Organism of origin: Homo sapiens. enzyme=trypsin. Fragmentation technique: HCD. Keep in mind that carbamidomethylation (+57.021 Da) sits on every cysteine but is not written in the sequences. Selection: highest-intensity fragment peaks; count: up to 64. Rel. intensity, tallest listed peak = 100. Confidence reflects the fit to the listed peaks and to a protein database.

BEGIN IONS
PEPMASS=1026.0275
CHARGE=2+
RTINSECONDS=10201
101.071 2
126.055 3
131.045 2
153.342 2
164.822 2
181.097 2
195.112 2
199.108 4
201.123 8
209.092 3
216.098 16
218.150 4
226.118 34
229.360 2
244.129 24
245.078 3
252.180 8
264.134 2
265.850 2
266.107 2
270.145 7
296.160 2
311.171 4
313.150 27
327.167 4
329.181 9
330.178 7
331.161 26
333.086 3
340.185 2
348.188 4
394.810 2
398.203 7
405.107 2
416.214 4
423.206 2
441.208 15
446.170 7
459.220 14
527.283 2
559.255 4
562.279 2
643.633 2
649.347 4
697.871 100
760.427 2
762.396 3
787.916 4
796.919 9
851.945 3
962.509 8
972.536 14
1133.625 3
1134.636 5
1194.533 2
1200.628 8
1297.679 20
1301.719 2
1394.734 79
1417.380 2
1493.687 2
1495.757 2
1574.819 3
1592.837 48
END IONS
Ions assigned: 101.071 (immonium Q) | 131.045 (b_1+) | 181.097 (internal PT-H2O) | 195.112 (internal PP) | 199.108 (internal PT) | 201.123 (y_2-NH3+) | 216.098 (internal SQ) | 218.150 (y_2+) | 226.118 (b_2-H2O+) | 244.129 (b_2+) | 296.160 (internal PTP) | 313.150 (b_3-H2O+) | 327.167 (internal QPT) | 329.181 (y_3-H2O+) | 331.161 (b_3+) | 416.214 (y_4-H2O+) | 423.206 (internal PPPM) | 441.208 (b_4-H2O+) | 459.220 (b_4+) | 562.279 (y_5+) | 649.347 (y_12++) | 697.871 (y_13++) | 762.396 (y_7+) | 787.916 (y_15-H2O++) | 796.919 (y_15++) | 851.945 (y_16-H2O++) | 972.536 (y_9+) | 1200.628 (y_11+) | 1297.679 (y_12+) | 1394.734 (y_13+) | 1574.819 (y_15-H2O+) | 1592.837 (y_15+)
Top candidate: (carb)-SLSQPTPPPMPILSQSEAK (high)
Modified residues: carbamylation on the N-terminus | Chemical formula: C89H147N23O30S | Error: -0.0 ppm | Intensity explained: 82% | Species: Homo sapiens | Measured neutral mass: 2050.040 Da